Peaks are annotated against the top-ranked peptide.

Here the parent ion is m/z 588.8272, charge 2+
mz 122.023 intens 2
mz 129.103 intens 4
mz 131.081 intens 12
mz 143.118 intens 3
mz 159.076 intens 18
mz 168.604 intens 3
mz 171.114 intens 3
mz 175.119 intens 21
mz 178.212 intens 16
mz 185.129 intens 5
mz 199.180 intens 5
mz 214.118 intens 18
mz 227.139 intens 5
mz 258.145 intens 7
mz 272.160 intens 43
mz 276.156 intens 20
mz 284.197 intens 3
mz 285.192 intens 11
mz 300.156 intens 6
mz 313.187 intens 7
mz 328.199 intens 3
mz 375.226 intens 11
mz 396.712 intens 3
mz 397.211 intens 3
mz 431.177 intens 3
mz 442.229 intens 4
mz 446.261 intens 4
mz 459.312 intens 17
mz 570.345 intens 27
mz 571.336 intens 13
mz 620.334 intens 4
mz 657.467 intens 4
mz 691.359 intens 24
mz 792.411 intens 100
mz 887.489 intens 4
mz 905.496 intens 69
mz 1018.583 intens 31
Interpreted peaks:
y1-H2O 129.103
a2 131.081
b2 159.076
int AL 185.129
b3 272.160
y7(2+) 396.712
int TAEE 431.177
y5 620.334
y6 691.359
y7 792.411
y8-H2O 887.489
y8 905.496
y9 1018.583
Candidates, best first: {"SALLTAEESKK": "firm, 99%"}
Chemical formula: C50H89N13O19; Error: +0.1 ppm; Explained intensity: 59%; Bonds covered: 5 of 10; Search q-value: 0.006

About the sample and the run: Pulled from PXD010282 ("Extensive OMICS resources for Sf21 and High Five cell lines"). The study covers Spodoptera frugiperda and Trichoplusia ni. Experimental condition: strain: High Five; material: cells; extract: tryptic peptides, high pH reversed-phase prefractionated; method: MaxQuant Andromeda peak list, HCD FTMS. Proteins were cut into peptides with trypsin. Charge deconvolution was applied to those fragments whose charge was readable.